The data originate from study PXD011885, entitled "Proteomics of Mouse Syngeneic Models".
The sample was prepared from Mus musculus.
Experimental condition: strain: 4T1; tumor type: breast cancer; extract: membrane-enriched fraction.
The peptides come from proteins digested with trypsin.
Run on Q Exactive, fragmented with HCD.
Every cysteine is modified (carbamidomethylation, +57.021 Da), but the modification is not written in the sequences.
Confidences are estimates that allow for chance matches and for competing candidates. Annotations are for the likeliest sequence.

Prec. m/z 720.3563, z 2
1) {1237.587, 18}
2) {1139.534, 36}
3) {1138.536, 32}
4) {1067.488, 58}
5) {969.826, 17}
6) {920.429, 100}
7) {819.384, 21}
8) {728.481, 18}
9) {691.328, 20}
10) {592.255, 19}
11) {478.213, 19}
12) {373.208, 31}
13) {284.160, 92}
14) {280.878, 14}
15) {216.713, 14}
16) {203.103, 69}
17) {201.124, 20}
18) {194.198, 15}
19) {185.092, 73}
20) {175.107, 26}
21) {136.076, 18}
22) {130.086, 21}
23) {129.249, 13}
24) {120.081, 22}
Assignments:
ion	m/z
y(4)	478.213
y(5)	592.255
y(6)	691.328
y(7)	819.384
y(8)	920.429
y(9)	1067.488
y(10)	1138.536
y(11)	1237.587
b(2)	203.103
b(4)	373.208
y(1)-NH3	130.086
b(2)-H2O	185.092
b(3)-H2O	284.160
a(2)	175.107
int TV	201.124
imm F	120.081
y(10) iso1	1139.534
Peptide call: TTVAFTQVNSEDK
Confidence in the match: 99%
Runners-up: none found
Monoisotopic mass: 1438.6940 Da | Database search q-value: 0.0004 | Source protein: Large ribosomal subunit protein eL8 (Rpl7a, P12970) | Location: 200-212 | Neutral mass: 1438.698 Da | Termini: one end was not made by the enzyme | Residues whose order the peaks leave open: S10-K13